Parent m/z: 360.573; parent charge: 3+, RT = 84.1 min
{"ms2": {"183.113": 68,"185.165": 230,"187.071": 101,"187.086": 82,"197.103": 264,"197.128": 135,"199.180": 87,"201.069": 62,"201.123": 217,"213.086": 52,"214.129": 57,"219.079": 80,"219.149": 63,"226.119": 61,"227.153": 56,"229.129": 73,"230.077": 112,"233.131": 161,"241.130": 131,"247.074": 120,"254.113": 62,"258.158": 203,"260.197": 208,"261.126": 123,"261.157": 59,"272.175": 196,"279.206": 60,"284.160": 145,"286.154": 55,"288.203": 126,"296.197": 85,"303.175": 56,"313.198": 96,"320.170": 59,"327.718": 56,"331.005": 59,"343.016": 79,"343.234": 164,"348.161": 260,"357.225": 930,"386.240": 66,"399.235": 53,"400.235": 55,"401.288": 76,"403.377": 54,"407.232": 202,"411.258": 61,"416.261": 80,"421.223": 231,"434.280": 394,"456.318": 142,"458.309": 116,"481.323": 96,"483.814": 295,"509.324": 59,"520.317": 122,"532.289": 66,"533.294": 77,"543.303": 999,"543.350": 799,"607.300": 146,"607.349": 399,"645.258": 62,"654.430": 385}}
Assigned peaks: {"y(8)^2+": 434.28, "y(6)": 654.43, "y(9)^2+": 483.81, "a(2)": 185.17, "y(4)": 458.31, "y(2)-17": 229.13, "y(6)^2+": 327.72}
Best hit: LVGRPVVLAR
Probability: 90%
Elemental formula: C49H90N16O11; Calculated monoisotopic mass: 1078.6975 Da; From protein: Glycosyl transferase (CT0224, Q8KFU7); Position in protein: 102-111; Organism: Chlorobaculum tepidum; Neutral mass: 1078.697 Da; Residues the ladder does not order: G3-R4, P5-V6, V7-R10

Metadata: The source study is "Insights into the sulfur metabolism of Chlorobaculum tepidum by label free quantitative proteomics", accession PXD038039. Taxon: Chlorobaculum tepidum TLS. The proteins underwent trypsin digestion. Fragmentation was carried out by HCD.